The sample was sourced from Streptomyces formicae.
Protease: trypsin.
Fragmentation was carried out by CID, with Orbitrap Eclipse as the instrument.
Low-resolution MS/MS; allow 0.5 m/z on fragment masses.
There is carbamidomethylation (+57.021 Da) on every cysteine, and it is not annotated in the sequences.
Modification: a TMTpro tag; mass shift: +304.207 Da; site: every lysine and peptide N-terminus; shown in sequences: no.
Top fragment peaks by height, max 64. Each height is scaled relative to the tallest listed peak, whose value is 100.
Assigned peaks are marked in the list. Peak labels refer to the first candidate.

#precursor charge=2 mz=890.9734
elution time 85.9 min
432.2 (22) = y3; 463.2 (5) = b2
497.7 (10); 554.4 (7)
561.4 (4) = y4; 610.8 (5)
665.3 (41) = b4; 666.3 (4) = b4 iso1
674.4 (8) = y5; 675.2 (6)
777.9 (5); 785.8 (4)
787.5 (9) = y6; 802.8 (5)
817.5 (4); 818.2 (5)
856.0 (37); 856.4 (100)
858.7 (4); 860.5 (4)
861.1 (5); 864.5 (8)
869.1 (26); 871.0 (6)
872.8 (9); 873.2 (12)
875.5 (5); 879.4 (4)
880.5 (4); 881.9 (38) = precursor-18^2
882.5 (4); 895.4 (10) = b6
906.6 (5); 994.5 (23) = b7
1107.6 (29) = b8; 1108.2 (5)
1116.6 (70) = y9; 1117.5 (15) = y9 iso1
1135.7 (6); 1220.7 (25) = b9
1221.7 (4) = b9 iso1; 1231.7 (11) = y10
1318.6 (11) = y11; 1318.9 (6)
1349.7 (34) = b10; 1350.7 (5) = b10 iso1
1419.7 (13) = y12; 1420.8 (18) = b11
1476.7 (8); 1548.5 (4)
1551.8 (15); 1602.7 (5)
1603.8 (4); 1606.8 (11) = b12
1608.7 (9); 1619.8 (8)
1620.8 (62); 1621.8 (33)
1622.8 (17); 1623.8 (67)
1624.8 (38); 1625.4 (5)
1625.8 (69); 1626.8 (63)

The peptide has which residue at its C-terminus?
Arginine (R)

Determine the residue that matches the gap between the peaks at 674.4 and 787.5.
The residue matching the gap of 113.1 is leucine or isoleucine (L/I), residue mass 113.1.

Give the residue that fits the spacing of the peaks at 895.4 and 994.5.
Taking the difference yields 99.1, in agreement with valine (V), residue mass 99.1.

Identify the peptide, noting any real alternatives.
  GTSDTEVLLEAWR: 0.99